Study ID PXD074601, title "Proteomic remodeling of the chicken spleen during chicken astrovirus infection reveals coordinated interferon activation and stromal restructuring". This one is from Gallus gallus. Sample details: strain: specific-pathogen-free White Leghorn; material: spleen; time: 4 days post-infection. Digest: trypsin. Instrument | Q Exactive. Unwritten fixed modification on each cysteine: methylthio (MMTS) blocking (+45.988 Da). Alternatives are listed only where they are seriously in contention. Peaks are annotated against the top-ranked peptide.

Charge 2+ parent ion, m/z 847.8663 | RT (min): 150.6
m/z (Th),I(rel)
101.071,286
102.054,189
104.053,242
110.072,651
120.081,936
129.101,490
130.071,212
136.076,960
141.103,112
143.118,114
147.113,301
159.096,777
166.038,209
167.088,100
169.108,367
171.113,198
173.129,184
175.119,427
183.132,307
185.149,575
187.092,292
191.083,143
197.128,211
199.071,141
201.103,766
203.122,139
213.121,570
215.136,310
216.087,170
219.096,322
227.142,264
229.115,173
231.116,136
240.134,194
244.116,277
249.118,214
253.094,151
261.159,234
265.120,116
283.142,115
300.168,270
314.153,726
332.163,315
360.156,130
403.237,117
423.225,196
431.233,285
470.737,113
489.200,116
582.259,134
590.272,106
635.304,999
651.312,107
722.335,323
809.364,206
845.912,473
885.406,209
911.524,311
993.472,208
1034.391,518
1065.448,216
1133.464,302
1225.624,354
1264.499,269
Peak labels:
147.113,y1
423.225,y3
635.304,y5
722.335,y6
885.406,y7
1034.391,y8
1133.464,y9
1264.499,y10
332.163,b3
431.233,b4
129.101,y1-18
314.153,b3-18
191.083,a2
403.237,a4
360.156,int PDF
489.200,int PDFE
102.054,immonium E
104.053,immonium M
120.081,immonium F
136.076,immonium Y
Top hit: MSLVMVCYSPDFEK, firm
Mods: only the fixed ones | Mass error: -2.6 ppm | Matched intensity: 40% | Bonds covered: 9 of 13 | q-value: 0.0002 | From protein: glutathione transferase (LOC107050492, A0A8V1AI83) | Residues: 166-179 | Organism: Gallus gallus | Measured neutral mass: 1693.718 Da | Order taken from the database: M1-L3, P10-D11, F12-E13